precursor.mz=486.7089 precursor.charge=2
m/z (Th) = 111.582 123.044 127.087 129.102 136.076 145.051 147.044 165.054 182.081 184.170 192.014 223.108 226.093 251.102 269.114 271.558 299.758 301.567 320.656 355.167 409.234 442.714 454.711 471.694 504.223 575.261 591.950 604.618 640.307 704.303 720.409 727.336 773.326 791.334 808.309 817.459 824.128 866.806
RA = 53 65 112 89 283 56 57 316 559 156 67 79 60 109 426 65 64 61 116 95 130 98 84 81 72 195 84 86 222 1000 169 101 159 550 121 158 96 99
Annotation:
* 182.081 = y1+ +Y
* 269.114 = y2+ +S
* 504.223 = b4+
* 575.261 = b5+ +A
* 704.303 = b6+ +E
* 791.334 = b7+ +S
* 251.102 = y2-H2O+
* 640.307 = b6-CH4SO+
* 727.336 = b7-CH4SO+
* 773.326 = b7-H2O+
* 454.711 = p-CH4SO++
* 136.076 = Imm-Y
Sequences that fit:
1. M(ox)ERAAESY (99%)
Modifications: oxidation on M1; Elemental formula: C39H61N11O16S; Mass error: +1.4 ppm; Organism: Homo sapiens

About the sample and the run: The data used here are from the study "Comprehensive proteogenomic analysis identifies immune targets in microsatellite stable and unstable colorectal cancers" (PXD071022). The sample comes from Homo sapiens. The sample: material: primary tumor tissue (large intestine); clinical group: colorectal adenocarcinoma; extract: HLA class I peptides (W6/32 immunoprecipitation). No enzymatic digestion preceded the measurement of these peptides. Spectra were acquired on Orbitrap Ascend.